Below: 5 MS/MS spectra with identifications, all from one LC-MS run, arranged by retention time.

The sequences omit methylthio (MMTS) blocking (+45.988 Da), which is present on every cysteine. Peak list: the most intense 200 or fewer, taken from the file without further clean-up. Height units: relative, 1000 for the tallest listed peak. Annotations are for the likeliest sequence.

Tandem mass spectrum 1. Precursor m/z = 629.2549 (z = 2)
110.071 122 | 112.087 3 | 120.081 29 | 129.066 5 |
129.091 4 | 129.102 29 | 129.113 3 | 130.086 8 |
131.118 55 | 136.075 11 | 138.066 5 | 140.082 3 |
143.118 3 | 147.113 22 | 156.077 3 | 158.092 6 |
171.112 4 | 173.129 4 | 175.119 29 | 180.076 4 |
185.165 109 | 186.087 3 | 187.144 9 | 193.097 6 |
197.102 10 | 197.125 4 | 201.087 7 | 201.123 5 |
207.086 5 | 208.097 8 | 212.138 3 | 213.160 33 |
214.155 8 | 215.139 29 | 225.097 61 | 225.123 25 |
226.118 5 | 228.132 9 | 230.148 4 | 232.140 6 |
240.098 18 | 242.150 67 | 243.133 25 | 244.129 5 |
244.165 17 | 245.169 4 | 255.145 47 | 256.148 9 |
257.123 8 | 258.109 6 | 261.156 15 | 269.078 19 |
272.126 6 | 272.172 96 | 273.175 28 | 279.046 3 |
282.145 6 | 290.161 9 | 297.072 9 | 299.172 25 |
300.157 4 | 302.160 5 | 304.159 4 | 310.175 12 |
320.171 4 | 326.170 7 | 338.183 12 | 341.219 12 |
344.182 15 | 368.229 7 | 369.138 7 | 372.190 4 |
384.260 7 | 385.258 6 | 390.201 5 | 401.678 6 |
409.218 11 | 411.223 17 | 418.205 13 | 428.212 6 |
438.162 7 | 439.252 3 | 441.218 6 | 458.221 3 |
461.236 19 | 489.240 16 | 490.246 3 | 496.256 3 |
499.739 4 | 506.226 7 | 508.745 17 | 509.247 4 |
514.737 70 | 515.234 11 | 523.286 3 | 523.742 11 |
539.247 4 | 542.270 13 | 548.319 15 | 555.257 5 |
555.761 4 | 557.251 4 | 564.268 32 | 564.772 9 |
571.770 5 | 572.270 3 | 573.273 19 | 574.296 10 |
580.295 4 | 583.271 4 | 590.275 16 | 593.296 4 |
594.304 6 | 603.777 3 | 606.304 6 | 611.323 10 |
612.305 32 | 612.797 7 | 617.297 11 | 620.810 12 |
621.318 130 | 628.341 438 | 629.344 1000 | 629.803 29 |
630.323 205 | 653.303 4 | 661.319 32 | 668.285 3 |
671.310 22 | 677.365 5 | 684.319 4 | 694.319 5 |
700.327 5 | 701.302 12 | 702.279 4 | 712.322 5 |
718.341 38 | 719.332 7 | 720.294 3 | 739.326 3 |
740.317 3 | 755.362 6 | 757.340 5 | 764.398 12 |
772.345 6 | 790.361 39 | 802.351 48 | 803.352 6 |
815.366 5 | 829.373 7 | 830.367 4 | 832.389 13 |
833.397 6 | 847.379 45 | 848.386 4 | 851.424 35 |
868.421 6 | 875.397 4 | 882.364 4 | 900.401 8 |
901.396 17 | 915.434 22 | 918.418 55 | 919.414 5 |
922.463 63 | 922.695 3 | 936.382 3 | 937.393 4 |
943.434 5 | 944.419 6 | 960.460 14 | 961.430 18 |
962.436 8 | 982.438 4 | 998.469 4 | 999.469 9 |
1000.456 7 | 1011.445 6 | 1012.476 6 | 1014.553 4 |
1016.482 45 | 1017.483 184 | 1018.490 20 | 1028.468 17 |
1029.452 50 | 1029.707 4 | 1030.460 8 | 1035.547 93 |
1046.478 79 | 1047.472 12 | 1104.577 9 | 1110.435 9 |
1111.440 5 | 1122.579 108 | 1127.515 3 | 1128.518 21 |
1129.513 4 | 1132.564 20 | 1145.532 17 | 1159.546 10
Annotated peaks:
175.119	y1 +R
232.140	y2 +G
418.205	y4 +GE
489.240	y5 +A
617.297	y6 +Q
718.341	y7 +T
832.389	y8 +N
961.430	y9 +E
1110.435	y10 +C
297.072	b2 +FC
158.092	y1-NH3
700.327	y7-H2O
815.366	y8-NH3
269.078	a2
112.087	immonium R-NH3
120.081	immonium F
129.113	immonium R
490.246	y5 isotope
833.397	y8 isotope
962.436	y9 isotope
1111.440	y10 isotope
First choice: FCENTQAGEGR
Estimated probability: 0.90

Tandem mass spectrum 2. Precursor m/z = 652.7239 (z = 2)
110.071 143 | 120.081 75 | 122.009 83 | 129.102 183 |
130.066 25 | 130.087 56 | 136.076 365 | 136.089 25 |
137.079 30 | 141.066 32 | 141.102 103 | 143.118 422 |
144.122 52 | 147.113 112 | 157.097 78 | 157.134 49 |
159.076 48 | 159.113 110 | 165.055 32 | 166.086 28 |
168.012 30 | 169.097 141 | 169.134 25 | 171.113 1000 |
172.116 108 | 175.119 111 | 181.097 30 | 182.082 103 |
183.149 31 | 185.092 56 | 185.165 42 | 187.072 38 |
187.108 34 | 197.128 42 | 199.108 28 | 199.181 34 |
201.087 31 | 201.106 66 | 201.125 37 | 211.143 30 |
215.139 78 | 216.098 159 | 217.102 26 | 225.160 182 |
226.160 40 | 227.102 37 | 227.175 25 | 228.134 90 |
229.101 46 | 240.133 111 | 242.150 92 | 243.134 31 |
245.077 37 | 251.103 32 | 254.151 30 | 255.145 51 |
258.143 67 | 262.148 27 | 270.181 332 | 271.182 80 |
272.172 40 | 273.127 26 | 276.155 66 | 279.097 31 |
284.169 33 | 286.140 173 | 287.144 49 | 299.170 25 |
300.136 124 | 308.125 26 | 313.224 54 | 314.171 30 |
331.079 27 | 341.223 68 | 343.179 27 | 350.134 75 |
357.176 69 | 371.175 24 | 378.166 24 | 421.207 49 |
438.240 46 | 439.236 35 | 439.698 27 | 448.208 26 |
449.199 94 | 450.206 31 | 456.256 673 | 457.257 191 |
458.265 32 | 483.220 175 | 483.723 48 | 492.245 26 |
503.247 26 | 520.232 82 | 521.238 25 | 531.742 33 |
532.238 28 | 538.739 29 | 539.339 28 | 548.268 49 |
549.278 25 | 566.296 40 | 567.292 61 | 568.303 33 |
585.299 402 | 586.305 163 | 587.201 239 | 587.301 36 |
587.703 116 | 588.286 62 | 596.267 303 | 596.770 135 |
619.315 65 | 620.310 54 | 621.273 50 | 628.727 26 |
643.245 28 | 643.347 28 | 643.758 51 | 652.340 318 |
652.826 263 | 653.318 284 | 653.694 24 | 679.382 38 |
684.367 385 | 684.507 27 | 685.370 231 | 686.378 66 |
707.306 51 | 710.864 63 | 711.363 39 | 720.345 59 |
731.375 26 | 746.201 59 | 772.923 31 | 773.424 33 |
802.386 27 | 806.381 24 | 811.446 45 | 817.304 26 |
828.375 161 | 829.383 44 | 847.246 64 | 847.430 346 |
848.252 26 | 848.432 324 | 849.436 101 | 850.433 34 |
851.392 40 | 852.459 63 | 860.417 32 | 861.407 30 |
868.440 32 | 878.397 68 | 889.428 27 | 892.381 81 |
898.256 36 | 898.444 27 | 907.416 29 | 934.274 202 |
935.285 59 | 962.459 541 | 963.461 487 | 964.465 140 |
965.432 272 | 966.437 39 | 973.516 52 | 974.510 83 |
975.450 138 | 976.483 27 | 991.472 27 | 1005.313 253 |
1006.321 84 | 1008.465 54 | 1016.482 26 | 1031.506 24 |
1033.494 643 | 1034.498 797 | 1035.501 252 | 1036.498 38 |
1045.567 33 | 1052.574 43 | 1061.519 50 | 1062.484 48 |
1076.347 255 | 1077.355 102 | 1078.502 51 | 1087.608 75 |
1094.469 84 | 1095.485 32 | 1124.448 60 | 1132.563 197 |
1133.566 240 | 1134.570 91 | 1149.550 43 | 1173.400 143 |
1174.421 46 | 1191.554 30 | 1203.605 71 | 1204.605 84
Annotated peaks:
147.113	y1 +K
276.155	y2 +E
448.208	y4 +GD
746.201	y6 +CC
847.246	y7 +T
934.274	y8 +S
1005.313	y9 +A
1076.347	y10 +A
1173.400	y11 +P
587.201	y11^2+
229.101	b2 +MP
300.136	b3 +A
371.175	b4 +A
129.102	y1-H2O
130.087	y1-NH3
258.143	y2-H2O
201.106	a2
343.179	a4
587.703	y11^2+ isotope
848.252	y7 isotope
935.285	y8 isotope
1006.321	y9 isotope
1077.355	y10 isotope
First choice: MPAASTCCGDEK
Estimated probability: 0.90
Probable co-eluting peptide: VAVADYVEPSPR, charge 2, m/z 651.84; its peaks: b2 171.113, y1 175.119, b3 270.181, y2 272.172, y4 456.256, y5 585.299, y6 684.367, y7 847.430, y8 962.459, b10 1031.506, y9 1033.494, y10 1132.563, y11 1203.605

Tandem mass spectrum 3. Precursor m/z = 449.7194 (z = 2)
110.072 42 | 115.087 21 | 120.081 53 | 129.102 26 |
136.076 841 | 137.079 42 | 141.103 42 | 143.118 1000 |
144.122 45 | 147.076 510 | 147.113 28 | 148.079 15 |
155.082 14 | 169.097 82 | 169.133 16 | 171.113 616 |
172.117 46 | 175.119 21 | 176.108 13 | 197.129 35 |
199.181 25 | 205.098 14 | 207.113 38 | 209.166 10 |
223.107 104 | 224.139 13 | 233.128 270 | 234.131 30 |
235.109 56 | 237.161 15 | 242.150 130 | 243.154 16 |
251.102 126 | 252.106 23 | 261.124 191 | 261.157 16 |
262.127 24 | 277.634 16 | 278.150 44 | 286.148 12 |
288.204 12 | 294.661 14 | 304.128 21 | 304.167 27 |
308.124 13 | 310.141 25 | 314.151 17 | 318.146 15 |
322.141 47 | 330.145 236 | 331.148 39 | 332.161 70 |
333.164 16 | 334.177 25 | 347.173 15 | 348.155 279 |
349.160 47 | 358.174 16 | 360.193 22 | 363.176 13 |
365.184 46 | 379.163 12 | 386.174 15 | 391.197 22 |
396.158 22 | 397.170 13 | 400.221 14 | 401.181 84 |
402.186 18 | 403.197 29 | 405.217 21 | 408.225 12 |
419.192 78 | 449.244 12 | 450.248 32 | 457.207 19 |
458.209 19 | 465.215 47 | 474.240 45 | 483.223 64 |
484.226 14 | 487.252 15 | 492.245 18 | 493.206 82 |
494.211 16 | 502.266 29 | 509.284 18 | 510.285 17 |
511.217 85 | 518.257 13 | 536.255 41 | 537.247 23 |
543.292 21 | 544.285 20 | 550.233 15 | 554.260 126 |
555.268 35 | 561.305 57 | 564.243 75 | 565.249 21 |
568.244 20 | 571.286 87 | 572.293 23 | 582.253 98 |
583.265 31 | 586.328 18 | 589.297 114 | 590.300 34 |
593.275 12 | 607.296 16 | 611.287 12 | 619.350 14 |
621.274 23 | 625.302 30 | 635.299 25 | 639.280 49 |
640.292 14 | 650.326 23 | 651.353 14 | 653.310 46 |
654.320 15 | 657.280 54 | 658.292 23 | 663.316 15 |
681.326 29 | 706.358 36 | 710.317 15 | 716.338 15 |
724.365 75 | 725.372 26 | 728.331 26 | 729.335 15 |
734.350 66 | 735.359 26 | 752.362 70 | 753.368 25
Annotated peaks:
147.076	y2 +AG
310.141	y3 +Y
397.170	y4 +S
728.331	y7 +APY
171.113	b2 +GI
242.150	b3 +A
502.266	b5 +PY
589.297	b6 +S
752.362	b7 +Y
379.163	y4-H2O
639.280	y6-H2O
710.317	y7-H2O
224.139	b3-H2O
571.286	b6-H2O
734.350	b7-H2O
143.118	a2
561.305	a6
724.365	a7
141.103	internal AP-CO
169.097	internal AP
207.113	internal YA-CO
223.107	internal YS-CO
233.128	internal PY-CO
235.109	internal YA
251.102	internal YS
261.124	internal PY
304.128	internal SYA-H2O
322.141	internal SYA
330.145	internal PYS-H2O
332.161	internal APY
348.155	internal PYS
419.192	internal APYS
511.217	internal PYSY
582.253	internal PYSYA
136.076	immonium Y
137.079	immonium Y isotope
144.122	a2 isotope
148.079	y2 isotope
172.117	b2 isotope
234.131	internal PY-CO isotope
243.154	b3 isotope
252.106	internal YS isotope
262.127	internal PY isotope
331.148	internal PYS-H2O isotope
333.164	internal APY isotope
349.160	internal PYS isotope
572.293	b6-H2O isotope
590.300	b6 isotope
725.372	a7 isotope
729.335	y7 isotope
735.359	b7-H2O isotope
753.368	b7 isotope
First choice: GIAPYSYAG
Estimated probability: 0.98

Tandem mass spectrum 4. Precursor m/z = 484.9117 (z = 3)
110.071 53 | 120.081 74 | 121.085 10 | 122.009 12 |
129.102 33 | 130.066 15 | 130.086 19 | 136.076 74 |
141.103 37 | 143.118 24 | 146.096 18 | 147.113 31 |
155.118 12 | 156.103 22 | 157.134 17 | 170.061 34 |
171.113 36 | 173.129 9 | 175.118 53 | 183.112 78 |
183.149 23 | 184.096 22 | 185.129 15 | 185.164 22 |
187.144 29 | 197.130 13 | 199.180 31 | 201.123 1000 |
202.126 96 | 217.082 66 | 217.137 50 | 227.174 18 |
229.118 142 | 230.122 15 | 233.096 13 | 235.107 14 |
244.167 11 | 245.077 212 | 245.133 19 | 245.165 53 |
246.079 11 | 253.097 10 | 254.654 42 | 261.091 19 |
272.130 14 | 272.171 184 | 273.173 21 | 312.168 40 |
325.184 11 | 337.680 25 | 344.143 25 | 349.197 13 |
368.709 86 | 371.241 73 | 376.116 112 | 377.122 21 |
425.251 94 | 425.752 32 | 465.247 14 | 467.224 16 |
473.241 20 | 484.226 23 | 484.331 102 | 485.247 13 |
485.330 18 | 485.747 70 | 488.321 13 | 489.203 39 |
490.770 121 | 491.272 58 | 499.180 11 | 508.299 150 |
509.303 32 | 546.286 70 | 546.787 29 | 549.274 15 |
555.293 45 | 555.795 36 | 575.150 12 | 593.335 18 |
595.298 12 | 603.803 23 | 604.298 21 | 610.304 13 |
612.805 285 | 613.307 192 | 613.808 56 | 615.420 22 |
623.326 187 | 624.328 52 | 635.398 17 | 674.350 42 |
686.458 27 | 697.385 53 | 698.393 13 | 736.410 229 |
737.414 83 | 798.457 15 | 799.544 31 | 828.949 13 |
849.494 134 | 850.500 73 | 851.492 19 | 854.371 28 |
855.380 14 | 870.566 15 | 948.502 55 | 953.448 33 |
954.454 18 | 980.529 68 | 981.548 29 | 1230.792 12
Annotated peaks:
175.118	y1 +R
272.171	y2 +P
371.241	y3 +V
508.299	y4 +H
254.654	y4^2+
623.326	y5 +D
312.168	y5^2+
736.410	y6 +L
368.709	y6^2+
849.494	y7 +L
425.251	y7^2+
980.529	y8 +M
490.770	y8^2+
555.293	y9^2+ +E
612.805	y10^2+ +D
229.118	b2 +DL
344.143	b3 +D
546.286	y9-H2O^2+
603.803	y10-H2O^2+
201.123	a2
197.130	internal VP
199.180	internal LL-CO
217.082	internal DE-CO
217.137	internal ML-CO
227.174	internal LL
233.096	internal EM-CO
245.077	internal DE
245.133	internal ML
261.091	internal EM
376.116	internal DEM
465.247	internal LDHV
473.241	internal MLLD
489.203	internal LDEM
110.071	immonium H
202.126	a2 isotope
230.122	b2 isotope
246.079	internal DE isotope
273.173	y2 isotope
377.122	internal DEM isotope
425.752	y7^2+ isotope
491.272	y8^2+ isotope
509.303	y4 isotope
546.787	y9-H2O^2+ isotope
555.795	y9^2+ isotope
613.307	y10^2+ isotope
613.808	y10^2+ 2nd isotope
624.328	y5 isotope
737.414	y6 isotope
850.500	y7 isotope
First choice: DLDEMLLDHVPR
Estimated probability: 0.99

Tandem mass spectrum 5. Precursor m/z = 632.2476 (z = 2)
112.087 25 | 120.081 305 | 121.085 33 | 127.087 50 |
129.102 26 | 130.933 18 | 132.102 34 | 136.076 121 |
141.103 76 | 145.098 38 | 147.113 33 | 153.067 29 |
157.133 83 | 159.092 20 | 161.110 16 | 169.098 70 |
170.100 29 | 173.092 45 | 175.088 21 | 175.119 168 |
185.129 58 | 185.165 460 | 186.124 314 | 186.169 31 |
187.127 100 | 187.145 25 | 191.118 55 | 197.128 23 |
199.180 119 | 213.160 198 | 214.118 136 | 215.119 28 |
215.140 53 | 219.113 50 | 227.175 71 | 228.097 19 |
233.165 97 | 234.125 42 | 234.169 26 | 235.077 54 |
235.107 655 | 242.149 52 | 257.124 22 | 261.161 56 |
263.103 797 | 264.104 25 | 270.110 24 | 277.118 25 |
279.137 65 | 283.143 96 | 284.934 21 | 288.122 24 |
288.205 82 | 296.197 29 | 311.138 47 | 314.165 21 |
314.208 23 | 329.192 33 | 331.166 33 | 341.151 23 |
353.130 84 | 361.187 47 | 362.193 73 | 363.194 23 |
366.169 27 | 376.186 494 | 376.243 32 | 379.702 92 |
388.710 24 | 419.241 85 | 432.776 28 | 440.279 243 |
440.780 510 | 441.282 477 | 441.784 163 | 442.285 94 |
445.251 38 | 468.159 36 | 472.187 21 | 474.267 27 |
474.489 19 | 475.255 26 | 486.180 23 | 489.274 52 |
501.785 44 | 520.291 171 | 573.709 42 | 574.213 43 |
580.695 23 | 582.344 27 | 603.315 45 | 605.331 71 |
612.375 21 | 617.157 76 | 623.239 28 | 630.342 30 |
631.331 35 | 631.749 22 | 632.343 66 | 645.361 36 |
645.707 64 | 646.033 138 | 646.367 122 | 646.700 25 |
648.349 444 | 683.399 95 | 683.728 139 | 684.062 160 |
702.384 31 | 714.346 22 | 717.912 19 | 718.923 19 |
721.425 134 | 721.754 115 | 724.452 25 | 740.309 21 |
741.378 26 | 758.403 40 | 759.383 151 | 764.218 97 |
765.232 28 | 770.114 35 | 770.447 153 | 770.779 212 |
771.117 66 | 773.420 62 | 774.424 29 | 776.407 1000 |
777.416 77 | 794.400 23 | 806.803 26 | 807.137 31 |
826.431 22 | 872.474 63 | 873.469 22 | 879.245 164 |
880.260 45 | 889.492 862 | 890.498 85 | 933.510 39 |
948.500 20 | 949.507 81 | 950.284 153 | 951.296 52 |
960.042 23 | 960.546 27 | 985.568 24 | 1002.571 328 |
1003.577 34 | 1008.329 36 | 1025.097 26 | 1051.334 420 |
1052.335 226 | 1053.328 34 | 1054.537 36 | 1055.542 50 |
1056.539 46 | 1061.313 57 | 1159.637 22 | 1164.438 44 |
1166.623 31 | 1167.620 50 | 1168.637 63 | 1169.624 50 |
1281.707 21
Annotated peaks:
147.113	y1 +K
353.130	y3 +GC
468.159	y4 +D
617.157	y5 +C
764.218	y6 +F
879.245	y7 +D
950.284	y8 +A
1051.334	y9 +T
1164.438	y10 +L
213.160	b2 +VL
314.208	b3 +T
129.102	y1-H2O
573.709	y10-H2O^2+
296.197	b3-H2O
185.165	a2
623.239	precursor-H2O^2+
120.081	immonium F
121.085	immonium F isotope
186.169	a2 isotope
574.213	y10-H2O^2+ isotope
1052.335	y9 isotope
First choice: VLTADFCDGCK
Estimated probability: 0.99
Probable co-eluting peptide: DFLLQQTMLR, charge 2, m/z 632.84; its peaks: y1 175.119, b2 263.103, y2 288.205, b3 376.186, y3 419.241, y4 520.291, y5 648.349, y6 776.407, y7 889.492, y8 1002.571

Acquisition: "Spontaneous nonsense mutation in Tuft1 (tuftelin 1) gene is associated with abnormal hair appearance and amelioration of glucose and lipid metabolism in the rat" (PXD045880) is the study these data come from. Organism(s): Rattus norvegicus. Liver powder solubilised in 1% SDS, reduced with TCEP, alkylated with MMTS, SP4 cleanup, Lys-C/trypsin digestion, C18 desalting; 50 cm C18 nanoLC, 120 min gradient, Orbitrap Exploris 480 DDA with FAIMS (-40/-60 V). Sample details: strain: BXH6 recombinant inbred; material: liver; genotype: wild type. Cleavage enzyme: trypsin. Fragment spectra were generated by HCD and measured on Orbitrap Exploris 480.